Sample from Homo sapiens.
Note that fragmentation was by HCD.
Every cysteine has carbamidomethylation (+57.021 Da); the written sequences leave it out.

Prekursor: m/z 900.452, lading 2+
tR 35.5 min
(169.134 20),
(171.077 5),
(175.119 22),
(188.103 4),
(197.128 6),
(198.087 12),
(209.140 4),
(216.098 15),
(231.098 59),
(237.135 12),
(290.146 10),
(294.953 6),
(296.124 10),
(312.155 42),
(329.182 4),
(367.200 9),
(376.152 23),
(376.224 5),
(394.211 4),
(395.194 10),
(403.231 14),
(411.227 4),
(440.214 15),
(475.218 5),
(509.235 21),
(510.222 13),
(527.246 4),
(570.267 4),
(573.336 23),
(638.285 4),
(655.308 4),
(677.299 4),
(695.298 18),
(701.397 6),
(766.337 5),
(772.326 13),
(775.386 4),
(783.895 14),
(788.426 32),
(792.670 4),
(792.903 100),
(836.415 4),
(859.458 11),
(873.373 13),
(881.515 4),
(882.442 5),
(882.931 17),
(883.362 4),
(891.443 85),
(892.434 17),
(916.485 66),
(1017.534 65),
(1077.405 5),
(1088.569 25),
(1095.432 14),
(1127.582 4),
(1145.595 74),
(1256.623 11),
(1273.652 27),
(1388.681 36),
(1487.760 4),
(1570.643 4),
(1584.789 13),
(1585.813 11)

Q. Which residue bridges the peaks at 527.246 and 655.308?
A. Gap: 128.062 | Match: glutamine (Q) | Residue mass: 128.059

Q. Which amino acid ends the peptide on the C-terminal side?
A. R = arginine.

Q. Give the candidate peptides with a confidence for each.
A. QSPVDQGATGASQGLLDR, probability 0.99

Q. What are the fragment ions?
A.
ion	m/z
y1	175.119
y2	290.146
y3	403.231
y5	573.336
y6	701.397
y7	788.426
y8	859.458
y9	916.485
y10	1017.534
y11	1088.569
y12	1145.595
y13	1273.652
y14	1388.681
y15	1487.760
y16	1584.789
y16(2+)	792.903
y17(2+)	836.415
b2	216.098
b5	527.246
b6	655.308
y12-18	1127.582
y13-17	1256.623
y16-18(2+)	783.895
b2-18	198.087
b3-17	296.124
b4-18	394.211
b4-17	395.194
b5-18	509.235
b5-17	510.222
b6-17	638.285
b7-17	695.298
b8-17	766.337
a2	188.103
prec-18(2+)	891.443
internal PV-28	169.134
internal PV	197.128
internal PVD	312.155
internal PVDQ	440.214

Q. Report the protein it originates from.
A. Syndecan-1 (SDC1, P18827), residues 232 to 249.

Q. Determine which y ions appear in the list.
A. y1, y2, y3, y5, y6, y7, y8, y9, y10, y11, y12, y13, y14, y15, y16 and y17.

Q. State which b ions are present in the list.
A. b2, b5 and b6.

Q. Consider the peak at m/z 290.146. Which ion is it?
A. mz=290.146; ion=y2; description=the last 2 residues (DR), charge 1+